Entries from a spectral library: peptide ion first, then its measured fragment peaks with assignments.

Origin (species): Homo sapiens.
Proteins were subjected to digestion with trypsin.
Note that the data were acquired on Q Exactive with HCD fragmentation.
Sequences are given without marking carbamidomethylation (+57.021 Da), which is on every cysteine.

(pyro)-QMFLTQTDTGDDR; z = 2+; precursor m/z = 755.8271
101.071 6 imm. Q
102.055 6
110.071 9
120.081 100 imm. F
129.102 20
130.086 4
136.075 8
137.116 5
143.117 7
147.113 5
158.092 4 y_1-NH3
167.081 5
169.097 4
175.119 27 y_1
185.164 20
186.123 11
197.128 4 internal LT-H2O
204.134 6
213.159 13
214.118 4
215.139 13 internal LT
216.097 7
228.134 10
228.169 8
230.113 7 internal TQ
233.164 9 internal FL-CO
243.079 4 b_2
261.159 4 internal FL
273.119 4 y_2-NH3
276.165 28
289.186 4
290.145 33 y_2
327.202 17
344.196 7
362.152 6 a_3
390.147 27 b_3
403.229 5
418.698 8
462.194 7 y_4
475.238 5
563.240 29 y_5
586.264 4 b_5-H2O
587.274 4
604.281 8 b_5
608.278 5
625.288 5
663.385 5
678.266 13 y_6
721.360 4
779.311 27 y_7
836.386 18
868.417 4
889.352 5
890.344 10 y_8-NH3
907.363 15
935.458 15
981.453 4
982.465 8
990.410 4 y_9-H2O
1008.419 35 y_9
1082.503 8
1083.508 18
1182.571 5
1296.624 8
Confidence: secure, 99%

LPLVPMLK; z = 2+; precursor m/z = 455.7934
104.053 1 imm. M
112.112 2
120.081 47
126.055 2
128.107 2
129.102 24 y_1-H2O
130.066 3
130.086 17 y_1-NH3
136.076 5
137.116 10
146.096 2
147.113 22 y_1
153.102 2
155.127 1
159.091 2
169.134 2 internal VP-CO
173.129 1
175.119 7
183.149 63 a_2
185.165 2
197.128 11 internal VP
200.140 2
201.105 10 internal PM-CO
201.122 2
211.144 66 b_2
224.102 1
229.101 26 internal PM
242.186 5 y_2-H2O
257.129 5
260.196 28 y_2
268.165 5
310.212 19 internal PLV
324.228 6 b_3
327.202 2
328.168 2 internal VPM
337.186 19
338.183 7
342.184 25 internal PML
355.197 7
360.193 2
391.236 6 y_3
395.301 2
399.251 32 y_7^2
407.265 4 internal PLVP
413.257 2
441.253 5 internal LVPM
450.269 4
470.281 3 y_4-H2O
488.289 100 y_4
538.305 5 internal PLVPM
554.332 2
569.343 2
587.358 35 y_5
651.389 2 b_6
662.323 3
679.347 2
700.439 22 y_6
797.494 11 y_7
Confidence: secure, 99%

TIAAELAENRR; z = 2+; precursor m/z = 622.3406
101.071 15
102.055 4 imm. E
110.071 11
112.087 7 imm. R-NH3
115.086 5 internal AA-CO
117.066 5
120.080 5
129.102 10
130.086 6
133.043 4
136.075 5
137.103 6
137.116 17
143.081 7 internal AA
143.117 5
147.112 5
155.126 10
157.133 7 internal IA-CO
159.076 5
173.091 4 internal AE-CO
175.119 25 y_1
185.127 14 internal IA
185.163 7
187.143 100 a_2
197.128 22 b_2-H2O
201.086 9 internal AE
210.087 5
215.138 37 b_2
228.097 14
246.107 7
272.122 7 internal AAE
286.175 20 b_3
341.180 7
357.212 5 b_4
379.716 12 y_6^2
428.233 4 y_3-NH3
445.261 9 y_3
515.272 21 y_9^2
557.278 4 y_4-NH3
560.278 7
565.345 7
571.812 6 y_10^2
600.325 16
602.411 4
613.333 5 p-H2O^2
613.827 5 p-NH3^2
628.315 9 y_5-NH3
643.298 4
645.335 5 y_5
680.376 4
741.397 9 y_6-NH3
758.427 7 y_6
787.370 17
809.417 5
855.426 5
870.437 7 y_7-NH3
873.439 5
886.434 7
887.452 5
941.475 11 y_8-NH3
969.493 4
1012.509 21 y_9-NH3
1029.542 9 y_9
1087.572 8
Confidence: secure, 99%